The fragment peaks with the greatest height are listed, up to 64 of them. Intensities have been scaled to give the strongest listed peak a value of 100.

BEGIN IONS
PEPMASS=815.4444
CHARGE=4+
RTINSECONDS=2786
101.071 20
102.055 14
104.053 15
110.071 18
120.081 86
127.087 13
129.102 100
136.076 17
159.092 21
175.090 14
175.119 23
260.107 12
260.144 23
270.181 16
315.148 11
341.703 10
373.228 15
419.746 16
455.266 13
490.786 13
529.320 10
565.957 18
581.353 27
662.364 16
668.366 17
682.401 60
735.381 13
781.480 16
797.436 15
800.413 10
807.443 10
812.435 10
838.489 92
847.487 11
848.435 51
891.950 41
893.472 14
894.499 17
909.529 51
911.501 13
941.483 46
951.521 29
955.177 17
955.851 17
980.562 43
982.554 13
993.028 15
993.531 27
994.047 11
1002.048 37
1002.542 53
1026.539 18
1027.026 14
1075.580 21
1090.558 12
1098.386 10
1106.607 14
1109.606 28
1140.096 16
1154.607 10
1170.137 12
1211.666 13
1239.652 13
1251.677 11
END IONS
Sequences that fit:
- MKLGVIDYGAGNLRSVLNTFEAAGVTGHLVR (99%)
PTMs: none
Calculated monoisotopic mass: 3257.7343 Da
Precursor mass error: +4.4 ppm
Share of listed intensity explained: 60%
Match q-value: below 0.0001
Protein: Imidazole glycerol phosphate synthase subunit HisH (hisH, B2UL24)
Position in protein: 1-31
Taxon: Akkermansia muciniphila
Neutral mass: 3257.748 Da
Residues the ladder does not order: M1-K2, G4-V5, I6-D7, G9-L17, G27-V30
Identified fragments: [(102.055, "immonium E"), (104.053, "immonium M"), (110.071, "immonium H"), (120.081, "immonium F"), (136.076, "immonium Y"), (175.119, "y1+"), (260.144, "b2+"), (270.181, "int. LGV"), (341.703, "y6++"), (373.228, "b3+"), (419.746, "y8++"), (455.266, "y9++"), (490.786, "y10++"), (529.320, "b5+"), (581.353, "y5+"), (668.366, "b19+++"), (682.401, "y6+"), (781.480, "y7+"), (838.489, "y8+"), (893.472, "b26+++"), (894.499, "b17++"), (909.529, "y9+"), (951.521, "b18++"), (980.562, "y10+"), (993.028, "b19-H2O++"), (993.531, "b19-NH3++"), (1002.048, "b19++"), (1002.542, "b19++ iso1"), (1075.580, "b20++"), (1109.606, "y11+"), (1140.096, "b21++"), (1170.137, "y23++"), (1239.652, "b24++"), (1251.677, "y24++")]

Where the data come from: Sample from Akkermansia muciniphila ATCC BAA-835. The sample: strain: MucT (ATCC BAA-835); material: cells; medium: basal medium; treatment: vehicle control; time: 21 h. The proteins were cleaved with trypsin. Mass spectrometer: Orbitrap Exploris 480. Fragmentation method: HCD.